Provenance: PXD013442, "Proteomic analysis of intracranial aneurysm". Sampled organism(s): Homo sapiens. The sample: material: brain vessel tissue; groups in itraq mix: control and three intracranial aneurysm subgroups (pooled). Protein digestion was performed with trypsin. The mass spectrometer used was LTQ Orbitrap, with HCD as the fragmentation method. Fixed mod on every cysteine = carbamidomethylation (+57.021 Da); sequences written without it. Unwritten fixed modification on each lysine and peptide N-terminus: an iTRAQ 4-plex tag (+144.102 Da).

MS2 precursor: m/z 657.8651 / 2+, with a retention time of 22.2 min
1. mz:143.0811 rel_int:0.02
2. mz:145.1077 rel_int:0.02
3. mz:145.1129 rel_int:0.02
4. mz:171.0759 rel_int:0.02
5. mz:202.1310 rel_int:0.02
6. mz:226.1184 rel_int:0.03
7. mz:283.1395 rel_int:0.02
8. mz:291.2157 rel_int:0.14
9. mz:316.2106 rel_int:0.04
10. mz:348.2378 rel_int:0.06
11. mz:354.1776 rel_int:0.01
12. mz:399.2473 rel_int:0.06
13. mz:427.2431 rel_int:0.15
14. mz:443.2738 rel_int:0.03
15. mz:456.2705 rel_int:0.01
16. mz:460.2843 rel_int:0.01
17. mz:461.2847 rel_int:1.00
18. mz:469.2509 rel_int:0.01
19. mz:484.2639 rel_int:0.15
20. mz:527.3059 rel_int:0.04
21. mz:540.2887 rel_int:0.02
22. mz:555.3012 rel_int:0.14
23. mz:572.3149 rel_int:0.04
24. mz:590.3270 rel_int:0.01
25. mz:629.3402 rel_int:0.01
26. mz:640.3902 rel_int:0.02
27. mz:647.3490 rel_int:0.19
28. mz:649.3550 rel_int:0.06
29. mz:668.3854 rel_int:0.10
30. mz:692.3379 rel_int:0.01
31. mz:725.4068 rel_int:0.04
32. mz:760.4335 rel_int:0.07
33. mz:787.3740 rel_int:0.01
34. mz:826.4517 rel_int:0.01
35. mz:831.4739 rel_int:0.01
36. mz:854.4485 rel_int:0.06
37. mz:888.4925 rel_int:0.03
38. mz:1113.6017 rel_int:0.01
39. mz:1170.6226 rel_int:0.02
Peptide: GPQGALGEP(ox)GK
Chance of being right: 0.90
Alternatives: none in contention
Modifications: oxidation on P9 | Formula: C51[13C]6H95N15[15N]2O18 | Precursor error: -2.0 ppm | Intensity explained: 95% | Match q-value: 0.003 | Protein's organism: Homo sapiens | Observed mass: 1313.716 Da
What each peak is:
143.0811,internal P(ox)G-CO
145.1077,intact tag
171.0759,internal P(ox)G
202.1310,b1
226.1184,internal PQ
283.1395,internal PQG
291.2157,y1
348.2378,y2
354.1776,internal PQGA
399.2473,a3
427.2431,b3
443.2738,y3-H2O
456.2705,a4
461.2847,y3
484.2639,b4
527.3059,a5
555.3012,b5
572.3149,y4-H2O
590.3270,y4
629.3402,y5-H2O
640.3902,a6
647.3490,y5
649.3550,precursor-NH3²⁺
668.3854,b6
725.4068,b7
760.4335,y6
826.4517,a8
831.4739,y7
854.4485,b8
888.4925,y8
1113.6017,y10